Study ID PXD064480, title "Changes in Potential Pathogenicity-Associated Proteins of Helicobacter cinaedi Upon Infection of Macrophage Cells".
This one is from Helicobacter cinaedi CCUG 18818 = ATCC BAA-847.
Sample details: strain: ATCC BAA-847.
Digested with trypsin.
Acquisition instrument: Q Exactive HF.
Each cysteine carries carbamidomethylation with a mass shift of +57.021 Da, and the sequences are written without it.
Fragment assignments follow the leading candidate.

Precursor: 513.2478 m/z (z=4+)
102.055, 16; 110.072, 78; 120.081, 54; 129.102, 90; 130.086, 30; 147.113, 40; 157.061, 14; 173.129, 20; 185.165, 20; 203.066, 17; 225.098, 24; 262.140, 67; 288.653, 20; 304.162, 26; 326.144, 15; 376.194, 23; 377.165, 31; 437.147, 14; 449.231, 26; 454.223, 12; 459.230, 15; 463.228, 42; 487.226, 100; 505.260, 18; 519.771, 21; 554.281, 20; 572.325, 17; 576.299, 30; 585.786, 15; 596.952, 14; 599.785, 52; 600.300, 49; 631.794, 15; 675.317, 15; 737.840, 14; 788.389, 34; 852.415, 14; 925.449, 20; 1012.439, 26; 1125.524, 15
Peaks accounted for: immonium E 102.055 | immonium H 110.072 | immonium F 120.081 | y1-H2O 129.102 | y1-NH3 130.086 | y1 147.113 | int(SH) 225.098 | y2 262.140 | y5(2+) 288.653 | int(TSH) 326.144 | y3 377.165 | int(CFE) 437.147 | b8-H2O(2+) 454.223 | a4 459.230 | b8(2+) 463.228 | b4 487.226 | y4 505.260 | b9(2+) 519.771 | y5 576.299 | b15(3+) 596.952 | b10(2+) 599.785 | y10(2+) 631.794 | y11(2+) 675.317 | b12(2+) 737.840 | b7 788.389 | y7 852.415 | b8 925.449 | y8 1012.439 | y9 1125.524
Best candidate: DRSQITSHICFEAKDDK
Est. probability: 99%
Mods: only the fixed ones | Monoisotopic mass: 2048.9586 Da | Precursor error: +1.7 ppm | Explained intensity: 79% | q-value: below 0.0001 | Protein: Beta sliding clamp (dnaN, A0AAI8QI88) | Protein positions: 25-41 | Organism: Helicobacter cinaedi | Order taken from the database: D1-Q4, I5-T6, F11-E12